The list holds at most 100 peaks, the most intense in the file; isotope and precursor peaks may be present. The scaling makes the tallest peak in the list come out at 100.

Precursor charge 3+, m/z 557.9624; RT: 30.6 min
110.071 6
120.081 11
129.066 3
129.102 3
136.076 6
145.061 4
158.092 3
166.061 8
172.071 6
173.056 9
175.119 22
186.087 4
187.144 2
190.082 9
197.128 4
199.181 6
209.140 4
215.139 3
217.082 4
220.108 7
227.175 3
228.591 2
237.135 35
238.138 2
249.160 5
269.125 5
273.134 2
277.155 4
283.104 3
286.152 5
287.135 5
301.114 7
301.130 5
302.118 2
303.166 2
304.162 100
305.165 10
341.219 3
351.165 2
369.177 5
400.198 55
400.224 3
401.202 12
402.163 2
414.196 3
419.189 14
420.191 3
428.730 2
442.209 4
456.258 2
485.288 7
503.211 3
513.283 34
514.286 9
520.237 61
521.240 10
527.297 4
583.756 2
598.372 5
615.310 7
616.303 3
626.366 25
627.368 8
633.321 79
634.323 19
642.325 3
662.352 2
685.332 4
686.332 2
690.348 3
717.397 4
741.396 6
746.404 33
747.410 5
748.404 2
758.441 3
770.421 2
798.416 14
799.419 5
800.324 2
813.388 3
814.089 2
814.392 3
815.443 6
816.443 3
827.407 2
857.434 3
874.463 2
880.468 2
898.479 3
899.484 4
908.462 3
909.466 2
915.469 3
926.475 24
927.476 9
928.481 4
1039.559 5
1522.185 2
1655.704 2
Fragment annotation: imm. H at 110.071; imm. Y at 136.076; internal-N(deam)G-28 at 145.061; y1-17 at 158.092; internal-N(deam)G at 173.056; y1 at 175.119; internal-GQ at 186.087; internal-LT-28 at 187.144; internal-LT-18 at 197.128; internal-IL-28 at 199.181; a2 at 209.140; internal-LT at 215.139; internal-TD at 217.082; internal-IL at 227.175; b2 at 237.135; b2+i at 238.138; internal-YI-28 at 249.160; internal-HY-28 at 273.134; internal-YI at 277.155; y2-18 at 286.152; y2-17 at 287.135; internal-N(deam)GQ at 301.114; internal-HY at 301.130; internal-N(deam)GQ+i at 302.118; y2 at 304.162; y2+i at 305.165; b3 at 400.198; b3+i at 401.202; y3-17 at 402.163; internal-LN(deam)GQ at 414.196; y3 at 419.189; y3+i at 420.191; y7-18^2 at 428.730; a4 at 485.288; y4-17 at 503.211; b4 at 513.283; b4+i at 514.286; y4 at 520.237; y4+i at 521.240; internal-HYIL at 527.297; a5 at 598.372; y5-18 at 615.310; b5 at 626.366; b5+i at 627.368; y5 at 633.321; y5+i at 634.323; b6 at 741.396; y6 at 746.404; y6+i at 747.410; a7 at 770.421; b7 at 798.416; b7+i at 799.419; y7-17 at 857.434; y7 at 874.463; a8 at 898.479; b8-18 at 908.462; b8-18+i at 909.466; b8 at 926.475; b8+i at 927.476; b8+2i at 928.481; b9 at 1039.559
Likeliest peptide: VHYILN(deam)GQILTDER (confidence 99%)
PTMs: deamidation on N6
Chemical formula: C74H118N20O24
Intensity explained: 84%
Bonds covered: 12 of 13

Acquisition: Proteolysis was carried out with trypsin. The measurements were made on Q Exactive.